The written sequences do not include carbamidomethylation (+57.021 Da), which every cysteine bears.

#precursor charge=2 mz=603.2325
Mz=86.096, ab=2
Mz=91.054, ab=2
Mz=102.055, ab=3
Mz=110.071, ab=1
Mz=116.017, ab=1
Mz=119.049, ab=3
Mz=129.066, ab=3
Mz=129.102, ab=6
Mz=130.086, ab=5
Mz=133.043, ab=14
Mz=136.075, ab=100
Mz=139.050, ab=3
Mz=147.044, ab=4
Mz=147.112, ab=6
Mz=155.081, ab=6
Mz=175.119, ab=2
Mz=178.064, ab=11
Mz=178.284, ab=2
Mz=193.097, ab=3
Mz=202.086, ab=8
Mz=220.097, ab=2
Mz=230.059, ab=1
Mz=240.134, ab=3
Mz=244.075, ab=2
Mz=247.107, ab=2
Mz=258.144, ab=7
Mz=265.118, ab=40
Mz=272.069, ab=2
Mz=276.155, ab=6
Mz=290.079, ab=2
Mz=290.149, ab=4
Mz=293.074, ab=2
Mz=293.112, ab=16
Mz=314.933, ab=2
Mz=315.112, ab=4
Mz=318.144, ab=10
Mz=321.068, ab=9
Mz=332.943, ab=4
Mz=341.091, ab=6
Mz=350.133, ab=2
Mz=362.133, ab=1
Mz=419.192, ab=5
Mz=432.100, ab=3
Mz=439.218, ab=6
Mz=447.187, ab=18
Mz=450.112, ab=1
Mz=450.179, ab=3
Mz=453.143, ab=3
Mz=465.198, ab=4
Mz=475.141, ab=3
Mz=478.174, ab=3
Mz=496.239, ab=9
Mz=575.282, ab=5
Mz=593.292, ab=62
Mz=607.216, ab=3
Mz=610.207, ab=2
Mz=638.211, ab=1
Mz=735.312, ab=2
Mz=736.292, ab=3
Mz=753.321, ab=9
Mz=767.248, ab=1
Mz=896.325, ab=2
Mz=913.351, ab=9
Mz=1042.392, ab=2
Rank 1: YECCPGYEK
ID confidence: near certain
PTMs: only the fixed ones; Molecular formula: C51H72N12O18S2; Monoisotopic mass: 1204.4529 Da; Share of listed intensity explained: 81%; Bond coverage: 8 of 8; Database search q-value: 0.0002; Protein match: Transforming growth factor-beta-induced protein ig-h3 (TGFBI, Q15582); Organism: Homo sapiens; Cleavage: one end was not made by the enzyme
Peak labels:
  147.112 y1
  276.155 y2
  439.218 y3
  496.239 y4
  593.292 y5
  753.321 y6
  913.351 y7
  1042.392 y8
  293.112 b2
  453.143 b3
  767.248 b6
  129.102 y1-H2O
  130.086 y1-NH3
  258.144 y2-H2O
  575.282 y5-H2O
  735.312 y6-H2O
  736.292 y6-NH3
  896.325 y7-NH3
  265.118 a2
  155.081 PG internal
  272.069 EC-H2O internal
  290.079 EC internal
  293.074 CC-CO internal
  315.112 CPG internal
  318.144 PGY internal
  321.068 CC internal
  350.133 GYE internal
  432.100 ECC-H2O internal
  447.187 PGYE internal
  450.112 ECC internal
  475.141 CCPG internal
  478.174 CPGY internal
  102.055 imm. E
  133.043 imm. C(cam)
  136.075 imm. Y

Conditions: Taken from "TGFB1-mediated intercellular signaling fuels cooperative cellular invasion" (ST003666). Sample: Homo sapiens. The sample: material: conditioned medium; strain: follower subpopulation. The enzyme used for digestion was trypsin. Spectra from Thermo Orbitrap Fusion Lumos Tribrid, fragmentation method HCD.